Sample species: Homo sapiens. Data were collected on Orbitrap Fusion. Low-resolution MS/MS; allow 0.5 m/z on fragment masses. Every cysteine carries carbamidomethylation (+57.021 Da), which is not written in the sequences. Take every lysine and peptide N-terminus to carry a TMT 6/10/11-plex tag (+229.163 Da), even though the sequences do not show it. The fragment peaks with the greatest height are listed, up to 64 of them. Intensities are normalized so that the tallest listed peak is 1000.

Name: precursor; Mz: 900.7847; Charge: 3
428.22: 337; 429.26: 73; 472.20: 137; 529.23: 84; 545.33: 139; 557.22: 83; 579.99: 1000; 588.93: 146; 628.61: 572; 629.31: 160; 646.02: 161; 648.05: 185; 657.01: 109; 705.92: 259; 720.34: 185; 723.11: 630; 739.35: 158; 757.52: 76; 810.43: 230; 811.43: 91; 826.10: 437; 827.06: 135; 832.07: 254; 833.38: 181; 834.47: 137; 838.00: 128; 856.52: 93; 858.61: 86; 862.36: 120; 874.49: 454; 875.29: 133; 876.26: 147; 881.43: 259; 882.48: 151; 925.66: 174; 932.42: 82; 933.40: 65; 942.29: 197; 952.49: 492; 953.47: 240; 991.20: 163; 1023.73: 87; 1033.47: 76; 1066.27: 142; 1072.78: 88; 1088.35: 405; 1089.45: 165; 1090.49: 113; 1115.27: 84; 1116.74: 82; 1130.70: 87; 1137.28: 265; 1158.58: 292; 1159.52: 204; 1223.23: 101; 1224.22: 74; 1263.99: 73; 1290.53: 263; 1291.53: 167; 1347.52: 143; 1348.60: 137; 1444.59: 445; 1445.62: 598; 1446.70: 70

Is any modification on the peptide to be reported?
Yes, it carries phosphorylation on S10.

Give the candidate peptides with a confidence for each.
1. LEGPLAAAHS[+79.9663]PGPCTVLYEGPVR (prob. 0.99)

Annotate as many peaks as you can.
- 579.99: b(10)-H3PO4(2+)
- 723.11: y(13)(2+)
- 628.61: b(11)-H3PO4(2+) or b(10)(2+)
- 952.49: b(8)
- 874.49: y(15)(2+)
- 1444.59: y(13)
- 826.10: y(15)-H3PO4(2+)
- 1088.35: b(19)-H3PO4(2+)
- 428.22: y(4)
- 1158.58: b(10)-H3PO4
- 1137.28: b(19)(2+)
- 1290.53: y(11)
- 881.43: b(7)
- 705.92: b(12)(2+)
- 953.47: b(8) isotope
- 810.43: b(6)
- 1159.52: b(10)-H3PO4 isotope
- 720.34: y(6)
- 833.38: y(7)
- 1291.53: y(11) isotope
- 991.20: b(17)(2+)
- 646.02: y(11)(2+)
- 739.35: b(5)
- 882.48: b(7) isotope
- 1347.52: y(12)
- 545.33: b(9)(2+)
- 472.20: b(2)
- 1348.60: y(12) isotope
- 657.01: b(12)-H3PO4(2+)
- 811.43: b(6) isotope
- 1072.78: b(18)(2+)
- 1130.70: y(22)-H3PO4(2+)
- 1023.73: b(18)-H3PO4(2+)
- 1115.27: y(21)(2+)
- 529.23: b(3)
- 557.22: y(5)
- 1116.74: b(20)-H3PO4(2+)
- 932.42: y(8)
- 757.52: y(14)-H3PO4(2+)
- 1033.47: y(9)
- 429.26: y(4) isotope
- 1263.99: b(22)(2+)

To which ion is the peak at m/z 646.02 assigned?
m/z 646.02 is due to y(11)(2+), that is, the last 11 residues (PCTVLYEGPVR), charge 2+.

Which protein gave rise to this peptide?
Aspartate dehydrogenase domain-containing protein (ASPDH, A6ND91), residues 159 to 181.

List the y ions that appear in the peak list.
y4, y5, y6, y7, y8, y9, y11, y12, y13, y15 and y21.